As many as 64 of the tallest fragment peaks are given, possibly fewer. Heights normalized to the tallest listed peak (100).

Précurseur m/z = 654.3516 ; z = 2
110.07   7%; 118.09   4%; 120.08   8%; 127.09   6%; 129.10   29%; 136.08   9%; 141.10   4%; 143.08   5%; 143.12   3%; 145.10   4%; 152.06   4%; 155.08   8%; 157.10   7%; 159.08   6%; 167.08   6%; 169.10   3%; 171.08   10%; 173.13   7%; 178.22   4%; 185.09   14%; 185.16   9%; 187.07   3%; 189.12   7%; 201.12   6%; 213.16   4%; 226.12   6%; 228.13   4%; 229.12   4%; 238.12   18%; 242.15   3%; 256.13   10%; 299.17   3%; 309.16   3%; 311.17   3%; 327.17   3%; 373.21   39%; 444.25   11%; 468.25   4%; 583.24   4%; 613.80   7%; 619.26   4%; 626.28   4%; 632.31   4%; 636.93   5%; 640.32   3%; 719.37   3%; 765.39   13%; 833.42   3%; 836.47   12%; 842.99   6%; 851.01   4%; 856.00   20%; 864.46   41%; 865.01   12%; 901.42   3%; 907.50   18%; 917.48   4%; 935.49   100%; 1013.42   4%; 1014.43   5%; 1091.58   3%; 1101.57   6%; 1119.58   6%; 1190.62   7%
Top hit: SSFSRTVVAPSAV [very likely]
PTMs: none
Molecular formula: C57H94N16O19
Calculated mass: 1306.6881 Da
Mass error: +0.4 ppm
Matched intensity: 62%
Backbone bonds with an ion: 5 of 12
From protein: NADH dehydrogenase [ubiquinone] 1 beta subcomplex subunit 11, mitochondrial (NDUFB11, Q9NX14)
Location: 31-43
Protein's organism: Homo sapiens
Neutral mass: 1306.689 Da
Stretches of unproven order: S1-V7, P10-S11
Peak labels:
mz,ion
118.09,y1
120.08,immonium F
141.10,internal-AP-CO
157.10,internal-PS-CO
159.08,internal-SA
167.08,internal-PS-H2O
169.10,internal-AP
173.13,internal-TV-CO
185.09,internal-PS
189.12,y2
201.12,internal-TV
238.12,internal-APS-H2O
256.13,internal-APS
327.17,internal-APSA
373.21,y4
444.25,y5
468.25,b9++
765.39,b7
836.47,a8
864.46,b8
907.50,a9
917.48,b9-H2O
935.49,b9
1101.57,b11-H2O
1119.58,b11
1190.62,b12

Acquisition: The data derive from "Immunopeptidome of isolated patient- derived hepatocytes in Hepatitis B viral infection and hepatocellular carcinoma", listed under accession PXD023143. Taxonomy: Homo sapiens. Conditions of this sample: extract: HLA-I bound peptides (immunoprecipitation). No protease was used to prepare these peptides. Peptides were fragmented with HCD and the spectra were recorded on Orbitrap Fusion Lumos.